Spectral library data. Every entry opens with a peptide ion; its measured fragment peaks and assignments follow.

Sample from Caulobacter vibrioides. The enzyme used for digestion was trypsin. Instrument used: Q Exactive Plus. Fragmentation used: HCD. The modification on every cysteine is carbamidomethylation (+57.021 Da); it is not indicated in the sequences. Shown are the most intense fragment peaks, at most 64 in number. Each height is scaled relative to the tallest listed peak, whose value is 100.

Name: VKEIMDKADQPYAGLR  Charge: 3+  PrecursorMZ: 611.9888
[
129.102 100
136.075 9 <Imm-Y>
147.113 4
155.081 20
159.113 8
173.092 17
175.119 24 <y1>
183.077 16
183.149 3
187.108 3
198.087 4
201.088 3
212.103 9
215.139 9
226.118 3
228.171 11 <b2>
240.098 7
240.134 7
243.134 8
244.129 4
258.109 3
268.165 3
283.140 16
286.140 4
311.134 10
355.071 7
357.067 11
357.212 6 <b3>
377.702 3
380.155 14
387.724 46
398.166 6
411.187 6
416.261 9 <y4>
428.210 7
478.730 6
481.245 3
531.280 10
535.275 4
559.801 4 <y10^2>
579.319 8 <y5>
587.293 3
594.321 4
595.803 21
617.316 3 <y11^2>
651.316 8
653.344 4
660.322 45
676.377 34 <y6>
682.836 7 <y12^2>
709.858 23 <b12^2>
739.377 8 <y13^2>
753.371 53
774.433 7
788.891 4
794.890 3 <y14-18^2>
803.899 11 <y14^2>
804.427 15
817.402 26
869.423 8
919.465 13 <y8>
956.452 9
990.511 12
991.500 6
]
Estimated confidence: 0.99

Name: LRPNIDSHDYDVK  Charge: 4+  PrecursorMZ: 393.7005
[
110.072 38 <Imm-H>
112.087 9 <Imm-R-17>
115.087 18
129.102 78 <y1-18>
130.086 44 <y1-17>
136.076 10 <Imm-Y>
138.066 7
147.113 78 <y1>
149.023 6
151.028 3
167.081 5
185.104 10
197.103 5 <internal-SH-28>
200.139 7
201.123 8 <internal-ID-28>
205.647 6
211.144 13
212.103 15 <internal-PN>
218.637 14
225.098 16 <internal-SH>
228.171 16 <y2-18>
229.118 9 <internal-ID>
232.635 5 <b4-17^2>
246.181 99 <y2>
253.094 13 <internal-HD>
253.166 100 <b2-17>
270.192 44 <b2>
275.179 8
279.097 4 <internal-DY>
280.165 15
283.692 6
297.203 5
304.105 4
322.115 8 <internal-DSH-18>
322.188 3
340.126 15 <internal-DSH>
368.205 6 <internal-RPN>
386.857 5
388.680 9 <y6^2>
423.189 3 <y7-18^2>
432.196 9 <y7^2>
436.269 9
453.294 12 <a4>
455.152 14 <internal-DSHD>
464.261 10 <b4-17>
468.221 10
481.288 64 <b4>
486.302 4
489.712 14 <y8^2>
516.248 5 <b9-17^2>
524.271 7 <y4>
531.183 16 <internal-HDYD>
557.342 11
579.288 3
596.314 5
598.753 10
607.266 10
618.213 21
639.299 13 <y5>
683.346 4
715.234 5
733.241 26
846.329 5
856.298 4
]
Estimated confidence: 0.99

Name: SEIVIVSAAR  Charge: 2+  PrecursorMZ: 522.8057
[
84.045 3 <Imm-E-18>
86.097 100 <Imm-L/I>
97.292 2
101.071 6
102.055 3 <Imm-E>
112.087 1 <Imm-R-17>
129.102 3
136.076 41
154.049 2
158.092 2 <y1-17>
167.055 6
168.056 1
169.052 2
171.076 4
175.119 12 <y1>
181.097 3
183.113 2
185.165 14 <internal-IV-28>
187.107 1 <internal-VS>
189.087 20 <a2>
193.097 18
199.180 18
201.123 3
213.159 10 <internal-IV>
217.082 59 <b2>
221.091 3
227.175 4
228.315 1
229.130 1 <y2-17>
246.155 2 <y2>
249.159 6
254.150 2
297.118 1
299.061 6
300.063 8
301.059 10
302.171 2 <a3>
317.191 2 <y3>
329.181 1 <internal-VSAA>
330.165 31 <b3>
347.973 2
349.153 2
396.229 4
401.236 1 <a4>
404.225 13 <y4>
415.755 3
418.032 2
429.237 7 <b4>
503.293 26 <y5>
537.295 2
537.798 2
543.291 1
600.810 1
601.346 1
616.377 48 <y6>
629.322 10
656.312 7
659.368 3
715.445 39 <y7>
767.375 3
817.449 5
819.375 12
828.529 13 <y8>
932.453 6
]
Estimated confidence: 0.99